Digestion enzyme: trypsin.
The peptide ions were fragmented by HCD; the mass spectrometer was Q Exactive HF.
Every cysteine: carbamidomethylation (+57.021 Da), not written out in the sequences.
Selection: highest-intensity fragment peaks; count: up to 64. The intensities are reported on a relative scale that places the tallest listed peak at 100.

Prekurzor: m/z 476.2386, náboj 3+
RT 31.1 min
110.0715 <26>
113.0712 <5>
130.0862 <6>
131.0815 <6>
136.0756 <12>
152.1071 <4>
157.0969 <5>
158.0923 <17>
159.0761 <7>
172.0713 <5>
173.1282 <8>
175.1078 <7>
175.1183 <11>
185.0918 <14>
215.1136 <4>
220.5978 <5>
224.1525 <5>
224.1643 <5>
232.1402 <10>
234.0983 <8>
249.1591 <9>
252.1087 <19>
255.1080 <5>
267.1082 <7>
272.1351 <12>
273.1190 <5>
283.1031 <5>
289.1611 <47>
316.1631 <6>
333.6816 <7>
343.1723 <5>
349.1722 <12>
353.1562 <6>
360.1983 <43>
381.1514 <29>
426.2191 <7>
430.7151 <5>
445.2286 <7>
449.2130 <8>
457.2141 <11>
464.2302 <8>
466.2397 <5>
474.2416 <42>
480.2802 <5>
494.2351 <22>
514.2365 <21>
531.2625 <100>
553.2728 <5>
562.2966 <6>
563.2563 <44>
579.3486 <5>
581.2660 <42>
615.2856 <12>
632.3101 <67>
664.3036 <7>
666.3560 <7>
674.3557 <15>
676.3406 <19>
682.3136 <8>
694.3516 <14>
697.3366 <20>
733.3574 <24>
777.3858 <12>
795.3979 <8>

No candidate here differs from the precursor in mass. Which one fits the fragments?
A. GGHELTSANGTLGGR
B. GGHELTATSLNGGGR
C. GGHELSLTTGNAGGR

Answer: C
How many b and y ions does each candidate match? 8 for A, 6 for B and 14 for C.

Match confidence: 0.99
Assignments: 175.1183 (y1), 232.1402 (y2), 289.1611 (y3), 360.1983 (y4), 474.2416 (y5), 531.2625 (y6), 632.3101 (y7), 733.3574 (y8), 252.1087 (b3), 381.1514 (b4), 494.2351 (b5), 581.2660 (b6), 694.3516 (b7), 795.3979 (b8), 158.0923 (y1-17), 215.1136 (y2-17), 272.1351 (y3-17), 343.1723 (y4-17), 457.2141 (y5-17), 514.2365 (y6-17), 615.2856 (y7-17), 234.0983 (b3-18), 563.2563 (b6-18), 676.3406 (b7-18), 777.3858 (b8-18), 353.1562 (a4), 466.2397 (a5), 553.2728 (a6), 666.3560 (a7), 131.0815 (int. TG-28), 159.0761 (int. TG), 172.0713 (int. GN), 255.1080 (int. TGN-18), 267.1082 (int. HE), 273.1190 (int. TGN), 110.0715 (immonium H)